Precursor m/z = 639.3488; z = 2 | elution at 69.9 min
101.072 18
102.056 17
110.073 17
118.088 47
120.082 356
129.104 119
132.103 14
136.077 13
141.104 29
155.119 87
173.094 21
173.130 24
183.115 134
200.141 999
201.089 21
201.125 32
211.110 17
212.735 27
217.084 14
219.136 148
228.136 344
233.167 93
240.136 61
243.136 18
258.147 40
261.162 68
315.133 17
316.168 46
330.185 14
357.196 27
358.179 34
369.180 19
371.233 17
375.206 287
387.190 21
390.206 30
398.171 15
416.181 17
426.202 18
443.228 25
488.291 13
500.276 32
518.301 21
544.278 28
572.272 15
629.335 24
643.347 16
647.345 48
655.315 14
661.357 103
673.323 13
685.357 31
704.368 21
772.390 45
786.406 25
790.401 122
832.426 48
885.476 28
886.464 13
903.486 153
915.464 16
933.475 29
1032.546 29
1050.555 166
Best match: NLFLEKEGQTV
Match confidence: 99%
Mods: none
Precursor error: +13.1 ppm
Intensity explained: 79%
Bonds covered: 6 of 10
Protein match: Paraneoplastic antigen Ma2 (PNMA2, Q9UL42)
Residues: 107-117
Observed mass: 1276.683 Da
Order taken from the database: N1-L2, K6-Q9
Fragment assignments:
immonium Q: 101.072
immonium E: 102.056
y1: 118.088
immonium F: 120.082
a2: 200.141
y2-H2O: 201.125
b2-NH3: 211.110
y2: 219.136
b2: 228.136
internal LF-CO: 233.167
internal EK-H2O: 240.136
internal LE: 243.136
internal EK: 258.147
internal LF: 261.162
internal EGQ: 315.133
b3-H2O: 357.196
b3-NH3: 358.179
internal LEK: 371.233
b3: 375.206
y4-NH3: 387.190
internal FLE: 390.206
internal EGQT: 416.181
internal KEGQ: 443.228
b4: 488.291
internal LEKE: 500.276
internal FLEK: 518.301
y6-H2O: 643.347
y6: 661.357
y7-H2O: 772.390
y7: 790.401
y8-H2O: 885.476
y8-NH3: 886.464
y8: 903.486
y9-H2O: 1032.546
y9: 1050.555

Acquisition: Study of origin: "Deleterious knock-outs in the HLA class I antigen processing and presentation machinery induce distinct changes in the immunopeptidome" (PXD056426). Species: Homo sapiens. Sample conditions: strain: HAP1; material: cultured cells; extract: HLA class I immunopeptides (W6/32 immunoprecipitation). The peptides were measured without protease digestion. Acquisition: HCD on Q Exactive HF.